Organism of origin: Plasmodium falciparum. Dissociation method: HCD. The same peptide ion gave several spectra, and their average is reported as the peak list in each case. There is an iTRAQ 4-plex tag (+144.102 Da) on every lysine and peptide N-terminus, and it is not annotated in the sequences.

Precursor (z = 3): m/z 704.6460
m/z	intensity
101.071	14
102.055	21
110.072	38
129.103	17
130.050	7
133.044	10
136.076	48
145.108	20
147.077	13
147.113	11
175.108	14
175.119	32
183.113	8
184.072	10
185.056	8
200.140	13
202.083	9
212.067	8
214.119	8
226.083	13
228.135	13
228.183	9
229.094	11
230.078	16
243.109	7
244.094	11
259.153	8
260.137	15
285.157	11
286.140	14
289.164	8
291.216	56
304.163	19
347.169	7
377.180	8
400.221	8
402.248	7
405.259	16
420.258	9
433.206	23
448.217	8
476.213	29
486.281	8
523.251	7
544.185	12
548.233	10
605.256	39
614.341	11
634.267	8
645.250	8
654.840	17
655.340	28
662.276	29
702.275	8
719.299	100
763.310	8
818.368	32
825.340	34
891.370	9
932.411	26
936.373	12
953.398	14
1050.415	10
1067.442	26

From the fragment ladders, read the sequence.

Precursor record: m/z 704.6460 | charge 3+ | neutral mass 2110.916 Da.

Here is the y series, read from the C-terminus and starting from water plus a proton (19.018):
y1 175.119: +156.101 = R
y2 304.163: +129.044 = E
y3 433.206: +129.043 = E
y4 548.233: +115.027 = D
y5 662.276: +114.043 = N
y6 825.340: +163.064 = Y
y7 953.398: +128.058 = Q
y8 1067.442: +114.044 = N
Beyond the last y ion, up to the whole peptide (MH+): 1044.48 = a stretch of undetermined residues

Series: b; read from: N-terminus; start: a proton (1.007):
b1 260.137: +259.130 = D with the terminal +144.10
b2 347.169: +87.032 = S
b3 476.213: +129.044 = E
b4 605.256: +129.043 = E
b5 719.299: +114.043 = N
b6 818.368: +99.069 = V
b7 932.411: +114.043 = N

Across the two ladders, b 932.411 to the complement of y 1067.442: 113.08 = L/I

The spectrum is assigned to DSEENVNLNQYNDEER, calculated mass 2110.916 Da. The mass differences alone cannot distinguish L from I.

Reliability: 0.99
Labelled peaks:
b5	719.299
imm(Y)	136.076
b4	605.256
y6	825.340
y1	175.119
b6	818.368
b3	476.213
y5	662.276
b7	932.411
y8	1067.442
y3	433.206
imm(E)	102.055
cleaved tag	145.108
y2	304.163
int ND	230.078
b1	260.137
imm(Q)	101.071
y7	953.398
int NL	228.135
int NL-CO	200.140
int EN-H2O	226.083
y7-NH3	936.373
int EN	244.094
y4	548.233
y8-NH3	1050.415
int ND-CO	202.083
int NV	214.119
y5-NH3	645.250
a3	448.217
b5-NH3	702.275
b2	347.169
int NQ	243.109